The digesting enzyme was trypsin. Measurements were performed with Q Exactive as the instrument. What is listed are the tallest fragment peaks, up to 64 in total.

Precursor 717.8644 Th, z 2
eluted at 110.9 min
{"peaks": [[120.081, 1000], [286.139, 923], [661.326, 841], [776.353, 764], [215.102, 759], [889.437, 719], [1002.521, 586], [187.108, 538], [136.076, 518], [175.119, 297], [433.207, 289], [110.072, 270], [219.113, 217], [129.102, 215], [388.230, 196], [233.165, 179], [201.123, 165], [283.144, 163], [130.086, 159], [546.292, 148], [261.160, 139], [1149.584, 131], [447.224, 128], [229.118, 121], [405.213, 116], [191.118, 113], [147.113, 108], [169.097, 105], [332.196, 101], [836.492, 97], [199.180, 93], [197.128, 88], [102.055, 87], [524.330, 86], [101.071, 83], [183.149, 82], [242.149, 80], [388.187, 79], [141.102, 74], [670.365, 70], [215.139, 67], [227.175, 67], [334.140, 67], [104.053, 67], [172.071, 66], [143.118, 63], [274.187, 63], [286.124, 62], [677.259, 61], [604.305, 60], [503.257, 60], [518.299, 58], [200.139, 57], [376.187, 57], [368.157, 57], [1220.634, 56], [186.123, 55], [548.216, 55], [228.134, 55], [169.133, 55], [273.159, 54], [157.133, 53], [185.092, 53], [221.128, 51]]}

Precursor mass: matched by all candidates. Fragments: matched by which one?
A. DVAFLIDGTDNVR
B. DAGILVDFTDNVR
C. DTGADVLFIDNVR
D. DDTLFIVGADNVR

Select A (DVAFLIDGTDNVR). The matched b and y ions number 15 for A, 6 for B, 4 for C and 4 for D.

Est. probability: 99%
Fragment matches: y1 +R = 175.119 | y2 +V = 274.187 | y3 +N = 388.230 | y4 +D = 503.257 | y5 +T = 604.305 | y6 +G = 661.326 | y7 +D = 776.353 | y8 +I = 889.437 | y9 +L = 1002.521 | y10 +F = 1149.584 | y11 +A = 1220.634 | b2 +DV = 215.102 | b3 +A = 286.139 | b4 +F = 433.207 | b5 +L = 546.292 | a2 = 187.108 | a4 = 405.213 | a5 = 518.299 | internal-AF-28 = 191.118 | internal-LI-28 = 199.180 | internal-ID-28 = 201.123 | internal-AF = 219.113 | internal-LI = 227.175 | internal-ID = 229.118 | internal-FL-28 = 233.165 | internal-FL = 261.160 | internal-AFL = 332.196 | Imm-F = 120.081